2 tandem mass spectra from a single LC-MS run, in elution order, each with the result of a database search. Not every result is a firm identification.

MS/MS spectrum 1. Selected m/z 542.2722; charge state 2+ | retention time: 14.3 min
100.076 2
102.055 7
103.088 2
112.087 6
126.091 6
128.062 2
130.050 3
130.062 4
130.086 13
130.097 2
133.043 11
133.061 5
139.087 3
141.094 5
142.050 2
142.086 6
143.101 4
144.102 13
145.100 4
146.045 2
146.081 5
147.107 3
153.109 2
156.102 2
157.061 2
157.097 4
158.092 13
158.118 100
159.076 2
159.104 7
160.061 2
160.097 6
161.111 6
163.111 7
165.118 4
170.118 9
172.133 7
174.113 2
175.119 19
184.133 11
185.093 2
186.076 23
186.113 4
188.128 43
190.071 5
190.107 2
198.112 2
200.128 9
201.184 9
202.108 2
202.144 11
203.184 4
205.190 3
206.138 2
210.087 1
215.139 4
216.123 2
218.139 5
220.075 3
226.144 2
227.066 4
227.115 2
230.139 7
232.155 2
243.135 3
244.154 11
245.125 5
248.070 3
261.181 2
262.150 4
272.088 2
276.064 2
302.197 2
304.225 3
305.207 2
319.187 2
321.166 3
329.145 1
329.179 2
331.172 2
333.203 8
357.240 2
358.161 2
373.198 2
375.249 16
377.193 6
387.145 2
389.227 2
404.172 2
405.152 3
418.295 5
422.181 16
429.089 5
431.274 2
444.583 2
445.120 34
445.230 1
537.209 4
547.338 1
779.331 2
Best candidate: (itraq8)-MGADTER (toss-up)
Peak assignments:
175.119: y1
158.092: y1-NH3
102.055: immonium E
112.087: immonium R-NH3
305.207: tag ion

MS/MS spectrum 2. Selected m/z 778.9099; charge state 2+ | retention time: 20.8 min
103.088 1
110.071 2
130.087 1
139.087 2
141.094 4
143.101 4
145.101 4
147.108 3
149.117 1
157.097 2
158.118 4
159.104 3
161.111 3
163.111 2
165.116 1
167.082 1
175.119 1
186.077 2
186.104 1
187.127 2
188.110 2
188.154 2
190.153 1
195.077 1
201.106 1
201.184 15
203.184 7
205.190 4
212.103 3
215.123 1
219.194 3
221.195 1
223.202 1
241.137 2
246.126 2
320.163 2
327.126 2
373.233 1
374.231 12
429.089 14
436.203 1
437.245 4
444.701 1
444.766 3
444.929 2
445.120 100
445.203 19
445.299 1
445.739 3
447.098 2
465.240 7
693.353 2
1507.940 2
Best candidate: not identified

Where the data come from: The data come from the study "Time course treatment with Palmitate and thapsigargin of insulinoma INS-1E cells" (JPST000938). The sample comes from Rattus rattus. The sample: material: INS-1E insulinoma cells; strain: INS-1E. The proteins were cleaved with trypsin. Fragmentation: HCD; instrument: LTQ Orbitrap Velos.